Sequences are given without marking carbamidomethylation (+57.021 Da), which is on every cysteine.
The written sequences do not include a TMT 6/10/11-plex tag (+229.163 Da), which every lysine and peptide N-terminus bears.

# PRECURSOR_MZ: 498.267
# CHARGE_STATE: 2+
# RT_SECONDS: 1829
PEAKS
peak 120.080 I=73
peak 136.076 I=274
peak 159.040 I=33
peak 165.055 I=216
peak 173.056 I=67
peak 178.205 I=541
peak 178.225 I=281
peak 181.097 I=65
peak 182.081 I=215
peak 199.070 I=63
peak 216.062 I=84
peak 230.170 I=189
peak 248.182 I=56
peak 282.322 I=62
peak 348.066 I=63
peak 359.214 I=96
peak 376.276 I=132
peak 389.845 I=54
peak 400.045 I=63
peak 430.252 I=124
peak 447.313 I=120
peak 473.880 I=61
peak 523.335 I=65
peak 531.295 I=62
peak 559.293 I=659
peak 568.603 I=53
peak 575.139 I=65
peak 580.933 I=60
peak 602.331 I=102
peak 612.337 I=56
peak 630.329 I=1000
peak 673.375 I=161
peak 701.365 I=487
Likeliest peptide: EAEAAIY (99%)
Theoretical neutral mass: 994.5174 Da | Bond coverage: 6 of 6 | Source protein: Pyruvate kinase PKM (Pkm, P52480) | Position in protein: 384-390 | Taxon: Mus musculus | Peptide ends: one end was not made by the enzyme
What each peak is: immonium Y 136.076; y1 182.081; whole tag 230.170; b1 359.214; b2 430.252; a3 531.295; b3 559.293; a4 602.331; b4 630.329; a5 673.375; b5 701.365

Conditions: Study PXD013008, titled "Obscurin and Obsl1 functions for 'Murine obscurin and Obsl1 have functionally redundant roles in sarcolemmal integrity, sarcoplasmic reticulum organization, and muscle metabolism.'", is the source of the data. Species: Mus musculus. The study asks what unique and redundant roles obscurin and its homolog Obsl1 play in skeletal muscle, using obscurin knockout, muscle-specific Obsl1 knockout and double knockout mice. Tibialis anterior and soleus muscle proteomes were compared between control and knockout genotypes using isobaric labelling with all genotypes multiplexed in one set per muscle. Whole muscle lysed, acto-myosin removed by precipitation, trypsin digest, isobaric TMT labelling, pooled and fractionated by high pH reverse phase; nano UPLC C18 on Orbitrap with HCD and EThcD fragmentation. Experimental condition: run type: fraction series; material: tibialis anterior muscle. Digest: trypsin. Spectra were acquired by HCD fragmentation; the instrument was LTQ Orbitrap Elite.